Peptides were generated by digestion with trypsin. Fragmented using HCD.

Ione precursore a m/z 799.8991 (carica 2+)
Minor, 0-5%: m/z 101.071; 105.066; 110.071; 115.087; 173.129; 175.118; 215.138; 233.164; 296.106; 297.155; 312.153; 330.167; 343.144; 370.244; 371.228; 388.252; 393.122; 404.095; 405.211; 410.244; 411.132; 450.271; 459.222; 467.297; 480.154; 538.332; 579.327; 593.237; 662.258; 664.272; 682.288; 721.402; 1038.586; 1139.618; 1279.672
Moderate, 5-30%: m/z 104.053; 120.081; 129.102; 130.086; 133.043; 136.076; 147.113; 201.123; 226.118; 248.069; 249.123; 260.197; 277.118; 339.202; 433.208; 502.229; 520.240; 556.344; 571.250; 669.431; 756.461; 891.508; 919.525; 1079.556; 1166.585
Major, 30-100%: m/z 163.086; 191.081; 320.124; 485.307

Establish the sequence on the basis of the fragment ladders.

Precursor record: m/z 799.8991 | charge 2+ | neutral mass 1597.784 Da.

For the y series, read from the C-terminus and start from water plus a proton (19.018):
y1 147.113: +128.095 = K
y2 260.197: +113.084 = L/I
y3 388.252: +128.055 = Q
y4 485.307: +97.055 = P
y5 556.344: +71.037 = A
y6 669.431: +113.087 = L/I
y7 756.461: +87.030 = S
y8 919.525: +163.064 = Y
y9 1079.556: +160.031 = C(+57.02)
y10 1166.585: +87.029 = S
y11 1279.672: +113.087 = L/I
Delta (MH+ - last y): 319.12 = an unassigned stretch

b ions in order from the N-terminus, measured from a proton (1.007):
b1 191.081: +190.074 = F with the terminal +43.01
b2 320.124: +129.043 = E
b3 433.208: +113.084 = L/I
b4 520.240: +87.032 = S

The peptide (+43.01)-FELSC(+57.02)YSLAPQIK is the match, with a theoretical mass of 1597.781 Da. The steps do not tell L from I, so the letters chosen there are not shown by the ladders.

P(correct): 99%
Annotated peaks: 147.113 -> y1, 260.197 -> y2, 388.252 -> y3, 485.307 -> y4, 556.344 -> y5, 669.431 -> y6, 756.461 -> y7, 919.525 -> y8, 1079.556 -> y9, 1166.585 -> y10, 1279.672 -> y11, 191.081 -> b1, 320.124 -> b2, 433.208 -> b3, 520.240 -> b4, 129.102 -> y1-H2O, 130.086 -> y1-NH3, 370.244 -> y3-H2O, 371.228 -> y3-NH3, 467.297 -> y4-H2O, 502.229 -> b4-H2O, 662.258 -> b5-H2O, 163.086 -> a1, 405.211 -> a3, 173.129 -> int(LS-CO), 201.123 -> int(LS), 226.118 -> int(PQ), 248.069 -> int(SC(+57.02)), 297.155 -> int(APQ), 312.153 -> int(ELS-H2O), 330.167 -> int(ELS), 339.202 -> int(PQI), 393.122 -> int(SC(+57.02)Y-H2O), 411.132 -> int(SC(+57.02)Y), 101.071 -> imm(Q), 120.081 -> imm(F), 133.043 -> imm(C(cam)), 136.076 -> imm(Y)